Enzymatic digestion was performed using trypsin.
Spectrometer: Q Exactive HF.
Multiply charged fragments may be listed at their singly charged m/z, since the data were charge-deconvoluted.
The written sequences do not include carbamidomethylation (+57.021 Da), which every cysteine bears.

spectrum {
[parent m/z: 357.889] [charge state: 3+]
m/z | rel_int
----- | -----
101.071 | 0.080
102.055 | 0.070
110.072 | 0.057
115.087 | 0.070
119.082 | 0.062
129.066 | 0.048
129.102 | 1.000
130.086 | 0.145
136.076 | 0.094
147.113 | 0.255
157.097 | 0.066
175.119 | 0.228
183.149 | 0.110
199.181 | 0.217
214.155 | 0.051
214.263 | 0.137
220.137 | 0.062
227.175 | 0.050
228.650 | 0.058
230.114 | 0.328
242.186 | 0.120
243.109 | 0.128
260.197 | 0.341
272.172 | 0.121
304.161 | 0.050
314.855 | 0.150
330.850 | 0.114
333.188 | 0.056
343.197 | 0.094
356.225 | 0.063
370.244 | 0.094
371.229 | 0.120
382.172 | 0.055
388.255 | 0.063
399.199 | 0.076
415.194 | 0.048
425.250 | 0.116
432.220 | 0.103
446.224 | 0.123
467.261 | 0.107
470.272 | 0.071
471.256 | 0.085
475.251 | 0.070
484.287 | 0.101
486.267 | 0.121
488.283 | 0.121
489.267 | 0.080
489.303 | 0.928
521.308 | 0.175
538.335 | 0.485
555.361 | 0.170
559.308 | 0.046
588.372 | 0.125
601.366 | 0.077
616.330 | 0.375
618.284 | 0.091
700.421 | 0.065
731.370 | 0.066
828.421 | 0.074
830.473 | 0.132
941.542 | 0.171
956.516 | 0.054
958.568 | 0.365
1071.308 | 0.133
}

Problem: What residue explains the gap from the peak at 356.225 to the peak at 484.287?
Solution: The residue matching the gap of 128.062 is glutamine (Q), residue mass 128.059.

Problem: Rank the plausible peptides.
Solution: LKNQVTQLK (very high, 99%)

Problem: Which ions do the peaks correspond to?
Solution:
ion	m/z
imm Q	101.071
y1-H2O+	129.102
y1-NH3+	130.086
y1+	147.113
b2+	242.186
y2+	260.197
internal TQL	343.197
b3+	356.225
y3-H2O+	370.244
y3-NH3+	371.229
y3+	388.255
b4-NH3+	467.261
internal KNQV	470.272
b4+	484.287
y4+	489.303
y5+	588.372
y7+	830.473
y8-NH3+	941.542
y8+	958.568

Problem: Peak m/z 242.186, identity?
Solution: Ion: b2+. m/z: 242.186. Corresponds to the first 2 residues (LK), charge 1+.

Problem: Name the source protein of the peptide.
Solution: C-1-tetrahydrofolate synthase, cytoplasmic (MTHFD1, P11586), residues 20 to 28.